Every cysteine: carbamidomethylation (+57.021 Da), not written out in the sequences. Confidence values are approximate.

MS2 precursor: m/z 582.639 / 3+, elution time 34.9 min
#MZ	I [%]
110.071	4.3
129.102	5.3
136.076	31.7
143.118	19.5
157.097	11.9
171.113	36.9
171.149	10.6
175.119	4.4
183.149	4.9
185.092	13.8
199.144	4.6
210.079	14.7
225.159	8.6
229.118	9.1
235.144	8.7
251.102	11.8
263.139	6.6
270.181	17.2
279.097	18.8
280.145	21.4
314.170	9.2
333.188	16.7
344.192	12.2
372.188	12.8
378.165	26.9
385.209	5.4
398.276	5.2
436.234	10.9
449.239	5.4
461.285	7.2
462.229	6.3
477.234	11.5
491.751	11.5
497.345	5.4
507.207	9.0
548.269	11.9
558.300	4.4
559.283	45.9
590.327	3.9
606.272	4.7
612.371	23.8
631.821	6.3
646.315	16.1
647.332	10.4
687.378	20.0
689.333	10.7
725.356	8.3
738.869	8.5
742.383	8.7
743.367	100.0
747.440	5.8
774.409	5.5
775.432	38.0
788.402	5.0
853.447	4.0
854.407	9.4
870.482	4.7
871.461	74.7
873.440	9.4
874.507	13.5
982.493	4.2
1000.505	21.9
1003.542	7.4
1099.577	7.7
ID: KVAVVDYVEPSPQ[Deamidated]GTR
Match confidence: 99%
Modifications: deamidation on Q13 | Theoretical neutral mass: 1744.8996 Da | Protein's organism: Homo sapiens | Precursor neutral mass: 1744.895 Da
Fragment annotation: 175.119: y1 | 333.188: y3 | 462.229: y4 | 559.283: y5 | 280.145: y5^2 | 646.315: y6 | 743.367: y7 | 372.188: y7^2 | 398.276: b4 | 497.345: b5 | 612.371: b6 | 775.432: b7 | 874.507: b8 | 1003.542: b9 | 725.356: y7-H2O | 854.407: y8-H2O | 477.234: y9-H2O^2 | 747.440: a7 | 143.118: VA-CO internal | 157.097: PS-CO internal | 171.113: VA internal | 171.149: VV-CO internal | 185.092: PS internal | 199.144: VV internal | 229.118: VE internal | 235.144: YV-CO internal | 251.102: DY-CO internal | 263.139: YV internal | 270.181: VAV internal | 279.097: DY internal | 314.170: VVD internal | 378.165: VDY internal | 385.209: AVVD internal | 507.207: DYVE internal | 136.076: imm(Y)

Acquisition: The sample was sourced from Homo sapiens. The proteins were cleaved with trypsin. MS2 fragmentation method: HCD.